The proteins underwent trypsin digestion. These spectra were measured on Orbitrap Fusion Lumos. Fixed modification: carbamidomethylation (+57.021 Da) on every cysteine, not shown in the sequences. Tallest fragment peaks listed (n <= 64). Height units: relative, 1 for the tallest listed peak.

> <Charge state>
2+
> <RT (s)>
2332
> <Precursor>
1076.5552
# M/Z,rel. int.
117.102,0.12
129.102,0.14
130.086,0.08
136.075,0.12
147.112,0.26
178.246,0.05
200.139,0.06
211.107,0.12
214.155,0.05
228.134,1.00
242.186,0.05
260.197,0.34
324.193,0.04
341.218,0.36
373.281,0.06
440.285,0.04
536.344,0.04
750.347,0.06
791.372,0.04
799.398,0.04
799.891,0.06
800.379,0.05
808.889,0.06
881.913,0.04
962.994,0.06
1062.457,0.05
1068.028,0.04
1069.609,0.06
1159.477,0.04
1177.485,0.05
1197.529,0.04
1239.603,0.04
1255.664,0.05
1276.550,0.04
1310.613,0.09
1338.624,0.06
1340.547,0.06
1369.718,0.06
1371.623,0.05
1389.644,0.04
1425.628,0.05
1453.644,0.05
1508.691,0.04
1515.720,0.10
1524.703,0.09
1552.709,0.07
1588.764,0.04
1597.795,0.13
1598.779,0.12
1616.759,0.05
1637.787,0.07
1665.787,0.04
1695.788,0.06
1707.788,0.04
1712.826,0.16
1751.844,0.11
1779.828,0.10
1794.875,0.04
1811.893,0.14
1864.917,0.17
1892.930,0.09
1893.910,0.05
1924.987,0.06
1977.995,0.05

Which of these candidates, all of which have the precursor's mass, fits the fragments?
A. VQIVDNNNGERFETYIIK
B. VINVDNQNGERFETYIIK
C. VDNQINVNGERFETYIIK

Candidate A: VQIVDNNNGERFETYIIK. Matching the b and y ions to the spectrum gives 22 for A, 13 for B and 13 for C.

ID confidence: 99%
Annotated peaks: [(129.102, "y1-H2O+"), (130.086, "y1-NH3+"), (136.075, "Y immonium"), (147.112, "y1+"), (200.139, "a2+"), (211.107, "b2-NH3+"), (228.134, "b2+"), (242.186, "y2-H2O+"), (260.197, "y2+"), (324.193, "b3-NH3+"), (341.218, "b3+"), (373.281, "y3+"), (440.285, "b4+"), (536.344, "y4+"), (799.398, "y13++"), (799.891, "b14-H2O++"), (800.379, "b14-NH3++"), (808.889, "b14++"), (881.913, "b15-NH3++"), (962.994, "y16++"), (1068.028, "parent-NH3++"), (1069.609, "y8+"), (1239.603, "b11+"), (1255.664, "y10+"), (1369.718, "y11+"), (1515.720, "b13+"), (1588.764, "a14+"), (1597.795, "y13+"), (1598.779, "b14-H2O+"), (1616.759, "b14+"), (1695.788, "y14-NH3+"), (1712.826, "y14+"), (1751.844, "a15+"), (1779.828, "b15+"), (1794.875, "y15-NH3+"), (1811.893, "y15+"), (1864.917, "a16+"), (1892.930, "b16+"), (1924.987, "y16+")]